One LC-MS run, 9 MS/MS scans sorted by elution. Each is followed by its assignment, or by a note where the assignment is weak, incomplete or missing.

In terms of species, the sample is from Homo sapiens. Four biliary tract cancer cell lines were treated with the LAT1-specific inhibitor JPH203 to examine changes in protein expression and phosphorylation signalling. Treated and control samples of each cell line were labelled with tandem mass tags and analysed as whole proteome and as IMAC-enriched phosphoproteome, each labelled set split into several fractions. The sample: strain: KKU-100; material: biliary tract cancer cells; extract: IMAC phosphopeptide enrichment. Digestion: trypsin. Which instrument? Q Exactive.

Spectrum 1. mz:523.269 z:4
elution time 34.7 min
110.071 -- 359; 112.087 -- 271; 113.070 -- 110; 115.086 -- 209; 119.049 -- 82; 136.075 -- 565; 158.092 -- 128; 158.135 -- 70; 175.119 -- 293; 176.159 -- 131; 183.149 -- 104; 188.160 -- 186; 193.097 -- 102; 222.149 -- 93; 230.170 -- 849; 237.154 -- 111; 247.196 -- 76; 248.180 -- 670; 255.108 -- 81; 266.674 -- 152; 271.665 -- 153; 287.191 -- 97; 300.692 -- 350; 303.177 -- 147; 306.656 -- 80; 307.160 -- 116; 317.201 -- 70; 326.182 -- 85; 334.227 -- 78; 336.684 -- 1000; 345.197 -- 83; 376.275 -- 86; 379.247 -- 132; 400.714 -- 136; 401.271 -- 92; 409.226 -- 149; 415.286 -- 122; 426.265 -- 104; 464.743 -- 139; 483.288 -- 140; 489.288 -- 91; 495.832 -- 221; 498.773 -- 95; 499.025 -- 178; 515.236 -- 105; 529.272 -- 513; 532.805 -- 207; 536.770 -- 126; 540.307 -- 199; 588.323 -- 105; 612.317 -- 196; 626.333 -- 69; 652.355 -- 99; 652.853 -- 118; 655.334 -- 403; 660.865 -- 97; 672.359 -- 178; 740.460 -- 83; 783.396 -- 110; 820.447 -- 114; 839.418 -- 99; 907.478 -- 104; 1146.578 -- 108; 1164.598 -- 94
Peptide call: [TMT6plex]-GRGGDQQSGYGK[TMT6plex]VS[Phospho]R
Probability correct: 0.99
Fragment ions: 112.087: Imm-R-NH3, 136.075: Imm-Y, 158.092: y1-NH3, 175.119: y1, 222.149: b2++, 230.170: intact tag, 287.191: b1, 336.684: b5++, 379.247: y5-H3PO4++, 400.714: b6++, 415.286: int. GK[TMT6plex], 426.265: b2-NH3, 464.743: b7++, 483.288: b3-NH3, 489.288: y7-H3PO4++, 498.773: p-H3PO4++++, 499.025: p-H3PO4++++ M+1, 529.272: y7-H2O++, 532.805: y8-H3PO4++, 536.770: b9++, 540.307: b4-NH3, 655.334: b5-NH3, 660.865: y10-H3PO4++, 672.359: b5, 783.396: b6-NH3

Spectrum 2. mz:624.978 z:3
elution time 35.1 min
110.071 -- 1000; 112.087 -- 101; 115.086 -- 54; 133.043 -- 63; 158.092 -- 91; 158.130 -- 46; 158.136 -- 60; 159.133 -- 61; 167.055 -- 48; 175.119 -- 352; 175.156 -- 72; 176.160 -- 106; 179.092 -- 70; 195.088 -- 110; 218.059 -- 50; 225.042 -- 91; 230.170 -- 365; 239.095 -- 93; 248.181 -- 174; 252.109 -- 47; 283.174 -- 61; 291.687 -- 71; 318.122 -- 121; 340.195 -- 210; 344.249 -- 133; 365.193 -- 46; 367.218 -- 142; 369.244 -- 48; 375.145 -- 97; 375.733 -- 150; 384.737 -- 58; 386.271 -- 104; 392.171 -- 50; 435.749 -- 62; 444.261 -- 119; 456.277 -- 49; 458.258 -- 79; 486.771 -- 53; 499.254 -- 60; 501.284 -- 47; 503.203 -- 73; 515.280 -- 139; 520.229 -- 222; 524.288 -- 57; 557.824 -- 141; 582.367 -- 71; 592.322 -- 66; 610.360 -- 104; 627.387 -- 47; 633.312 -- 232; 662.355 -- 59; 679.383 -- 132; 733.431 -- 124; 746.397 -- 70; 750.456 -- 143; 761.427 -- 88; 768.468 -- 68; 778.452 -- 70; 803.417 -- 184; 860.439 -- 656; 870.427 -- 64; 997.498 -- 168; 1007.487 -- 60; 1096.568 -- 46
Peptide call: [TMT6plex]-RSHS[Phospho]VHGGLLGAGC[Carbamidomethyl]R
Probability correct: 0.98
Fragment ions: 110.071: Imm-H, 112.087: Imm-R-NH3, 133.043: Imm-C(cam), 158.092: y1-NH3, 175.119: y1, 195.088: int. HG, 218.059: int. GC[Carbamidomethyl], 230.170: intact tag, 252.109: int. HGG, 318.122: y2-NH3, 340.195: b4-H3PO4++, 365.193: y7-NH3++, 375.145: y3-NH3, 386.271: b1, 392.171: y3, 456.277: b2-NH3, 458.258: b6-H3PO4++, 486.771: b7-H3PO4++, 499.254: y10++, 503.203: y5-NH3, 515.280: b8-H3PO4++, 520.229: y5, 582.367: a3, 592.322: p-H3PO4+++, 610.360: b3, 633.312: y6, 679.383: b4-H3PO4, 746.397: y7, 778.452: b5-H3PO4, 803.417: y8, 860.439: y9, 997.498: y10, 1096.568: y11

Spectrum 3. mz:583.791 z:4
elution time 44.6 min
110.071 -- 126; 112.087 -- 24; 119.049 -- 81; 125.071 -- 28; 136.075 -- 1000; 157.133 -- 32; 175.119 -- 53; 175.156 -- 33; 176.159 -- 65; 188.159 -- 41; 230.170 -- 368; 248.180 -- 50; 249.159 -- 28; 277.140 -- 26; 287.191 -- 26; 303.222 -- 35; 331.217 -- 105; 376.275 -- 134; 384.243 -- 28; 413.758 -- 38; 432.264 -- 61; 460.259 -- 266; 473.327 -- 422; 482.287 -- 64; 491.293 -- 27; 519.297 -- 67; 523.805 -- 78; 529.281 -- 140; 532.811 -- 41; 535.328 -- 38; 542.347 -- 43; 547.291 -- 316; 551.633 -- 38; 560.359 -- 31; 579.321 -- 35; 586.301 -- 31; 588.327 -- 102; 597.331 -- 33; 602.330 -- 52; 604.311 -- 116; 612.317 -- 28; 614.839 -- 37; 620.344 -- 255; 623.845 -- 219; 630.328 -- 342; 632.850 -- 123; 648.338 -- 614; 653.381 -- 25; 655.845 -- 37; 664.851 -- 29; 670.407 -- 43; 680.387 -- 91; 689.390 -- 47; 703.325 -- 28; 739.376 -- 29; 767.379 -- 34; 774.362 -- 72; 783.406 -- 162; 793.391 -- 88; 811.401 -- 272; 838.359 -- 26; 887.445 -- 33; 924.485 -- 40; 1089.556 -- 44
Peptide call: [TMT6plex]-TESTYLAEM[Oxidation]HRQS[Phospho]PK[TMT6plex]
Probability correct: 0.99
Fragment ions: 110.071: Imm-H, 112.087: Imm-R-NH3, 136.075: Imm-Y, 230.170: intact tag, 303.222: a1, 331.217: b1, 376.275: y1, 413.758: y5-H3PO4++, 432.264: a2, 460.259: b2, 473.327: y2, 482.287: y6-H3PO4++, 519.297: a3, 529.281: b3-H2O, 542.347: y3-H3PO4, 547.291: b3, 620.344: a4, 630.328: b4-H2O, 648.338: b4, 655.845: y9-H3PO4++, 670.407: y4-H3PO4, 783.406: a5, 793.391: b5-H2O, 811.401: b5, 924.485: b6

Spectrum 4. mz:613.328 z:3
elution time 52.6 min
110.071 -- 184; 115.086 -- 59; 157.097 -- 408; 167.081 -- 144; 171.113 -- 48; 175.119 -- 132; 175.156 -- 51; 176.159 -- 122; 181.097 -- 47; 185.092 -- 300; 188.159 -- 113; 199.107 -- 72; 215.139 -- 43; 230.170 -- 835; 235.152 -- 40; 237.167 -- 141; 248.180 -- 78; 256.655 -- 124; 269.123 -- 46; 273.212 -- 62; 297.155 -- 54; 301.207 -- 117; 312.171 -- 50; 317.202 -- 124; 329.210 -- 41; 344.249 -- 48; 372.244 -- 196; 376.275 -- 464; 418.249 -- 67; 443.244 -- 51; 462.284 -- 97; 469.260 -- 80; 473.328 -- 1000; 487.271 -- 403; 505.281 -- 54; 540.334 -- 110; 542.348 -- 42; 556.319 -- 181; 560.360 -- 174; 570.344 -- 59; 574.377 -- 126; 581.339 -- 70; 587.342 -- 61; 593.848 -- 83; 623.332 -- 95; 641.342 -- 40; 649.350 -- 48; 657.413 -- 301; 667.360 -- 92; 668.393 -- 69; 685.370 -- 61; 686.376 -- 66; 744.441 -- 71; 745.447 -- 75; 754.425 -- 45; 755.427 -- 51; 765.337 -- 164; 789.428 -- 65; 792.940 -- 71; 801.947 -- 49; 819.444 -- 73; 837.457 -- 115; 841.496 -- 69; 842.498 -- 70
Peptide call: [TMT6plex]-STS[Phospho]PTLTPSPSPK[TMT6plex]
Probability correct: 0.70
Other contenders: [TMT6plex]-STSPTLT[Phospho]PSPSPK[TMT6plex] (confidence 0.15); [TMT6plex]-STSPT[Phospho]LTPSPSPK[TMT6plex] (confidence 0.10)
Fragment ions (best match): 230.170: intact tag, 237.167: y2++, 317.202: b1, 329.210: y4++, 376.275: y1, 418.249: b2, 473.328: y2, 487.271: b3-H3PO4, 542.348: y3-H2O, 560.360: y3, 657.413: y4, 685.370: b5-H3PO4, 744.441: y5, 765.337: b5-H2O, 841.496: y6, 842.498: y6 M+1

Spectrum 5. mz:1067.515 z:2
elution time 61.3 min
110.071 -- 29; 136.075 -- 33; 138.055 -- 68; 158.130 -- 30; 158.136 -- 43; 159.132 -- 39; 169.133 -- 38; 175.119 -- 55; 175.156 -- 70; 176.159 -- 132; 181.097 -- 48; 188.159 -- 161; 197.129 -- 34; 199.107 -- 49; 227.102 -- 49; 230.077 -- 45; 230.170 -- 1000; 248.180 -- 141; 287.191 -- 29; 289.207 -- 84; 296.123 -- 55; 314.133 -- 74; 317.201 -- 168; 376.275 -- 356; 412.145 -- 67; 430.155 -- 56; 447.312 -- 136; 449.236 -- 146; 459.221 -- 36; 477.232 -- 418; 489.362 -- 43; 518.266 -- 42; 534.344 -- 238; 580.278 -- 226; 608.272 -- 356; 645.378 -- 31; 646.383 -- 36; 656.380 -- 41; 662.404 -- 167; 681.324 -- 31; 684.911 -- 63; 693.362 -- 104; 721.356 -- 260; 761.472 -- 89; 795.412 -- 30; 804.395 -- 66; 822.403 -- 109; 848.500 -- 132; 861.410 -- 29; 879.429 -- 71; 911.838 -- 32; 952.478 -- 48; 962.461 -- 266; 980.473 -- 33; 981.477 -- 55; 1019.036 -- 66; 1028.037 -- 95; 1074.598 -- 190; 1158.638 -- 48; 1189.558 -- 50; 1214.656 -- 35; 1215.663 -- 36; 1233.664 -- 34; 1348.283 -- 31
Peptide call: [TMT6plex]-SC[Carbamidomethyl]MLTGT[Phospho]PESVQSAK[TMT6plex]
Probability correct: 0.99
Fragment ions: 199.107: int. PE-CO, 227.102: int. PE, 230.170: intact tag, 289.207: a1, 296.123: int. PES-H2O, 314.133: int. PES, 317.201: b1, 376.275: y1, 447.312: y2, 449.236: a2, 459.221: b2-H2O, 477.232: b2, 534.344: y3, 580.278: a3, 608.272: b3, 645.378: y4-NH3, 662.404: y4, 693.362: a4, 721.356: b4, 761.472: y5, 804.395: b5-H2O, 822.403: b5, 848.500: y6, 861.410: b6-H2O, 879.429: b6, 962.461: b7-H3PO4, 1074.598: y8, 1214.656: y10-H3PO4, 1215.663: y10-H3PO4 M+1

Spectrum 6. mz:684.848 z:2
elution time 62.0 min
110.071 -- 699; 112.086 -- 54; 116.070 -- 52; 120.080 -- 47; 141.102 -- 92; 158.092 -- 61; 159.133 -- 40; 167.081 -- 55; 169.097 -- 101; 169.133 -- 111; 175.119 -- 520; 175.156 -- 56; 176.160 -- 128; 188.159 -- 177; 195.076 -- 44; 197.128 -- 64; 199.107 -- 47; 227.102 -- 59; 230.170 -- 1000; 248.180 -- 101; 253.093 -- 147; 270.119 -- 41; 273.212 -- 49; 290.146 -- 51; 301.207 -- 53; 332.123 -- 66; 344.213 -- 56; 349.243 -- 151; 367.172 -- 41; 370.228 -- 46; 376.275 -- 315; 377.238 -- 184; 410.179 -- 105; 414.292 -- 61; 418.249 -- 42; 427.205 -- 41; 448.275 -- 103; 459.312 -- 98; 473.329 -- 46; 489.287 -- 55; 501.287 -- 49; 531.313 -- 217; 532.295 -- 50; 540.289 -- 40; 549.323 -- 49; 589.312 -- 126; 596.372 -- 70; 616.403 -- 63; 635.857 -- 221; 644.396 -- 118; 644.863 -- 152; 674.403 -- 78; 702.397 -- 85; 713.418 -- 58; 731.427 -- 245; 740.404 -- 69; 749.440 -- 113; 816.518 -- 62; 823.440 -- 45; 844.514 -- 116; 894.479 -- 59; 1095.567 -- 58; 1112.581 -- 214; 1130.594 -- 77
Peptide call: [TMT6plex]-FAT[Phospho]LSLHDR
Probability correct: 0.80
Other contenders: [TMT6plex]-FATLS[Phospho]LHDR (confidence 0.15)
Fragment ions (best match): 110.071: Imm-H, 112.086: Imm-R-NH3, 120.080: Imm-F, 158.092: y1-NH3, 175.119: y1, 230.170: intact tag, 253.093: int. HD, 290.146: y2, 349.243: a1, 377.238: b1, 410.179: y3-NH3, 427.205: y3, 448.275: b2, 531.313: b3-H3PO4, 540.289: y4, 635.857: p-H3PO4++, 644.396: b4-H3PO4, 731.427: b5-H3PO4, 740.404: y6, 823.440: y7-H3PO4, 844.514: b6-H3PO4, 894.479: y8-H3PO4

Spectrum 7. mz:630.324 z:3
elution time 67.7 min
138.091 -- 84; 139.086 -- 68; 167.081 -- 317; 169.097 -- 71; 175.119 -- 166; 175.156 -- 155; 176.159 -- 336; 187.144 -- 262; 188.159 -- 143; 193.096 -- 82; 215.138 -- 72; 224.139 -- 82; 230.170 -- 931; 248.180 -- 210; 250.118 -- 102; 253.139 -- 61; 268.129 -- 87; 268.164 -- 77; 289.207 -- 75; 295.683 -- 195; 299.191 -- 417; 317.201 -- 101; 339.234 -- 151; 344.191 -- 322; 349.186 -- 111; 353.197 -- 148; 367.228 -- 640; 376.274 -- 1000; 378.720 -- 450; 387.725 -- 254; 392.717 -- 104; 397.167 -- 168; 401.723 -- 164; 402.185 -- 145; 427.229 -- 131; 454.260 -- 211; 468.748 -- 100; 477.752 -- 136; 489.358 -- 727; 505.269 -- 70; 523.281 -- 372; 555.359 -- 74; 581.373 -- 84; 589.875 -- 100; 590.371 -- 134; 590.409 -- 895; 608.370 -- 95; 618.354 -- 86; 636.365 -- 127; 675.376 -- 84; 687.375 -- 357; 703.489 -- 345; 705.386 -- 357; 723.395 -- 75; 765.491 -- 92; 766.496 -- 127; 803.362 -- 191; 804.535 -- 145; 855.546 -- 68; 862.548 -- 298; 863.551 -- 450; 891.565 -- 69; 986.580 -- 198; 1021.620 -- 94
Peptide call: [TMT6plex]-HSS[Phospho]IS[Phospho]PSTLTLK[TMT6plex]
Probability correct: 0.95
Fragment ions: 230.170: intact tag, 339.234: a1, 367.228: b1, 376.274: y1, 402.185: b5-H3PO4++, 454.260: b2, 489.358: y2, 523.281: b3-H3PO4, 590.409: y3, 636.365: b4-H3PO4, 703.489: y4, 803.362: b5-H3PO4, 804.535: y5, 891.565: y6

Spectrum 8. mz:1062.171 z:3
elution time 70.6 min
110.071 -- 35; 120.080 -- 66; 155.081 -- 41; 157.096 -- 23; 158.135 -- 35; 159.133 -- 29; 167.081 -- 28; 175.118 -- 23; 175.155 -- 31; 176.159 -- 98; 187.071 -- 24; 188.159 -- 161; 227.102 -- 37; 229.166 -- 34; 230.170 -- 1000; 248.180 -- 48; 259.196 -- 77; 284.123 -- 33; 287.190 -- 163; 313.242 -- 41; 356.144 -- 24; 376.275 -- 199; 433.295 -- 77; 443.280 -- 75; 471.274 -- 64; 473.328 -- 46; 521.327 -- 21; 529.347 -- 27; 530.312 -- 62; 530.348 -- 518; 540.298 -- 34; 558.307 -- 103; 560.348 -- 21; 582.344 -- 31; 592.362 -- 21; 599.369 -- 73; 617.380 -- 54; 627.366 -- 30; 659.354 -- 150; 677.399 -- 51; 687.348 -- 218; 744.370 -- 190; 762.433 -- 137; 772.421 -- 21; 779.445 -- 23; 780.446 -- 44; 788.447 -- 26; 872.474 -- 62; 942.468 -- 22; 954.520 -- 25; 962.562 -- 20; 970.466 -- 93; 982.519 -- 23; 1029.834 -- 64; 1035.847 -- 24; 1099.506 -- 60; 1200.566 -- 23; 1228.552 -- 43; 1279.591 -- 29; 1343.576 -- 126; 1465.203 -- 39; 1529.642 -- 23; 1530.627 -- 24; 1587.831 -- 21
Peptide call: [TMT6plex]-GPSSEGPEEEDGEGFS[Phospho]FK[TMT6plex]YSPGK[TMT6plex]
Probability correct: 0.50
Other contenders: [TMT6plex]-GPSSEGPEEEDGEGFSFK[TMT6plex]YS[Phospho]PGK[TMT6plex] (confidence 0.45)
Fragment ions (best match): 120.080: Imm-F, 155.081: int. GP, 187.071: int. EG, 227.102: int. PE, 230.170: intact tag, 259.196: a1, 284.123: int. EGP, 287.190: b1, 356.144: int. PEE, 376.275: y1, 433.295: y2, 443.280: a3, 471.274: b3, 521.327: int. K[TMT6plex]Y, 530.312: a4, 530.348: y3, 540.298: b4-H2O, 558.307: b4, 560.348: y6-H2O++, 599.369: y4-H2O, 617.380: y4, 659.354: a5, 677.399: y8-H3PO4++, 687.348: b5, 744.370: b6, 762.433: y5-H2O, 779.445: y10-H3PO4++, 780.446: y5, 872.474: y12-H3PO4++, 942.468: a8, 970.466: b8, 1099.506: b9, 1228.552: b10, 1343.576: b11, 1529.642: b13

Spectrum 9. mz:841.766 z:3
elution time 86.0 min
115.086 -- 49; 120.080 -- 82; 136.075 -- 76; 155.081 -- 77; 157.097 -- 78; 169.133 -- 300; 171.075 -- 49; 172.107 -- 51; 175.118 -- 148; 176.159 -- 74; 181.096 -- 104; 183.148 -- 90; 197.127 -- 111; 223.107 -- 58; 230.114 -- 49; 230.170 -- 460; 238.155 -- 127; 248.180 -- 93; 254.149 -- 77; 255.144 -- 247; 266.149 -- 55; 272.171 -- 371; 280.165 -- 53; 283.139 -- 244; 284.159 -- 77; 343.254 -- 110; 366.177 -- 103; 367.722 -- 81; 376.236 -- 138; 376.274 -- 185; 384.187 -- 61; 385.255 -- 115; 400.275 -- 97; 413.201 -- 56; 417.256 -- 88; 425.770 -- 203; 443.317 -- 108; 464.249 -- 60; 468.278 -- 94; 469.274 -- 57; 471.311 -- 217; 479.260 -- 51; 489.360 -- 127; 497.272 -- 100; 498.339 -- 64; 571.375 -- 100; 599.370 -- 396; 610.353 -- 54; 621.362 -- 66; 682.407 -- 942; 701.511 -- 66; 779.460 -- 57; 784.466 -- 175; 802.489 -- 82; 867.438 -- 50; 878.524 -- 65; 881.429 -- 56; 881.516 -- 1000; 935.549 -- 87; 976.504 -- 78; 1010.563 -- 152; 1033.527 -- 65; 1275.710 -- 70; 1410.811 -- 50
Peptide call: [TMT6plex]-LGAQT[Phospho]PVGVS[Phospho]TLEPGQTLLPR
Probability correct: 0.60
Other contenders: [TMT6plex]-LGAQT[Phospho]PVGVST[Phospho]LEPGQTLLPR (confidence 0.40)
Fragment ions (best match): 155.081: int. PG, 157.097: int. VG, 169.133: int. PV-CO, 175.118: y1, 197.127: int. PV, 230.114: int. QT, 230.170: intact tag, 254.149: int. PVG, 255.144: y2-NH3, 272.171: y2, 283.139: int. PGQ, 343.254: b1, 384.187: int. PGQT, 385.255: y3, 400.275: b2, 443.317: a3, 471.311: b3, 497.272: y9-NH3++, 498.339: y4, 571.375: a4, 599.370: b4, 610.353: int. PGQTLL, 682.407: b5-H3PO4, 779.460: b6-H3PO4, 784.466: y7, 878.524: b7-H3PO4, 881.516: y8, 935.549: b8-H3PO4, 976.504: b7, 1010.563: y9, 1033.527: b8